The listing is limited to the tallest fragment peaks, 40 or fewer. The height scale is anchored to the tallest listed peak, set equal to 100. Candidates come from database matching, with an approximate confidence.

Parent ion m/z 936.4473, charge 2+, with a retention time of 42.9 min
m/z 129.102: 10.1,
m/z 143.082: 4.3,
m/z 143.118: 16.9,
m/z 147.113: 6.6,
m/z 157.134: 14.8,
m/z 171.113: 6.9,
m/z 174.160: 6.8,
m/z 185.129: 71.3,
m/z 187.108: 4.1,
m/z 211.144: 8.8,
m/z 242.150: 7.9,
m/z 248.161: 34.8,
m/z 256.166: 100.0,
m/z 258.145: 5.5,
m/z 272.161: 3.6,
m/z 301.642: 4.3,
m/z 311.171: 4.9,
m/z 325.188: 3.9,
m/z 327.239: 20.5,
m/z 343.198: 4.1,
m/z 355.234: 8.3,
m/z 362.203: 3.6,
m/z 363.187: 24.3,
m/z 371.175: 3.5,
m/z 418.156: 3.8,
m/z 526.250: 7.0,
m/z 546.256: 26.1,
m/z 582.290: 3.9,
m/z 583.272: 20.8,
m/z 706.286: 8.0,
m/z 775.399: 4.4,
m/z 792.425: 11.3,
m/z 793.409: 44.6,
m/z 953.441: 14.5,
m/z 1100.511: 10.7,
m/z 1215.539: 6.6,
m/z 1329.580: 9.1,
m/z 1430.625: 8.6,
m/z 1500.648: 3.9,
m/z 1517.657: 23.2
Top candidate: IAAVSTNDFC[Carbamidomethyl]PLGYN[Deamidated]TK, 0.98
Modifications: carbamidomethylation on C10 and deamidation on N15
Formula: C82H126N20O28S
Monoisotopic mass: 1870.8771 Da
Precursor error: +1.6 ppm
Explained intensity: 90%
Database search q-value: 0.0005
Stretches of unproven order: I1-A2, P11-L12
Fragment matches: {"y1-H2O": 129.102, "int AA": 143.082, "int AV-CO": 143.118, "y1": 147.113, "a2": 157.134, "int AV": 171.113, "b2": 185.129, "int VS": 187.108, "int PL": 211.144, "int AAV": 242.150, "y2": 248.161, "b3": 256.166, "int AVS": 258.145, "a4": 327.239, "b4": 355.234, "y3": 363.187, "int C[Carbamidomethyl]PL": 371.175, "int STND": 418.156, "y4": 526.250, "int PLGYN[Deamidated]": 546.256, "y5": 583.272, "y7-H2O": 775.399, "y7": 793.409, "y8": 953.441, "y9": 1100.511, "y10": 1215.539, "y11": 1329.580, "y12": 1430.625, "y13": 1517.657}

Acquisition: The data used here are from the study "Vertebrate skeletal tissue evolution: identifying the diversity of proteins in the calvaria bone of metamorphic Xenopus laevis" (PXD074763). Sample: Xenopus laevis. The proteins had been digested by trypsin. The fragmentation method was HCD, and the measurements were made on Q Exactive HF-X.